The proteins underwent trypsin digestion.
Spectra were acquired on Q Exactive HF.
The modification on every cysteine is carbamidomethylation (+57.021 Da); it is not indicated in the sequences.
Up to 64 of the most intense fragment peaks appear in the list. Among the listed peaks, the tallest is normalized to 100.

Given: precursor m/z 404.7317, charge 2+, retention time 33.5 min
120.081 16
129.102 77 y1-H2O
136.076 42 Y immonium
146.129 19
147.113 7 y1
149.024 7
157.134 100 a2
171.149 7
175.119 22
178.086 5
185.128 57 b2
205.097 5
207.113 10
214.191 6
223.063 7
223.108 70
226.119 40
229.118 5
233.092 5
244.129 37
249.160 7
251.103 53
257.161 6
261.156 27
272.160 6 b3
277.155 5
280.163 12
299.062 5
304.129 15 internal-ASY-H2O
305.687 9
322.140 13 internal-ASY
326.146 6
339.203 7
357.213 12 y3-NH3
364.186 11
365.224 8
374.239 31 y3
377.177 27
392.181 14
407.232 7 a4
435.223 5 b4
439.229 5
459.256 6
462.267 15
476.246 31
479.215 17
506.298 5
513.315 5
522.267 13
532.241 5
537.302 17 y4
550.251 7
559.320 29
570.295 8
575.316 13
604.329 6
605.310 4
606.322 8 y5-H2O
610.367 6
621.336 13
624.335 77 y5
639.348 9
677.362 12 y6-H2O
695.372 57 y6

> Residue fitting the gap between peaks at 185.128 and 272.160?
A residue mass of 87.032, that of serine (S), matches the observed gap of 87.032.

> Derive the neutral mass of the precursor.
M = (m/z − 1.00728) × 2 = 807.449 Da.

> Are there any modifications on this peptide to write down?
No modification to report.

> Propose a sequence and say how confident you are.
IASYQVK [85%]; alternatively IASNYIK [10%]

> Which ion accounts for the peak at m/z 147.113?
m/z 147.113 = y1; the last residue (K), charge 1+.

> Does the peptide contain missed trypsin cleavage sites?
No missed sites.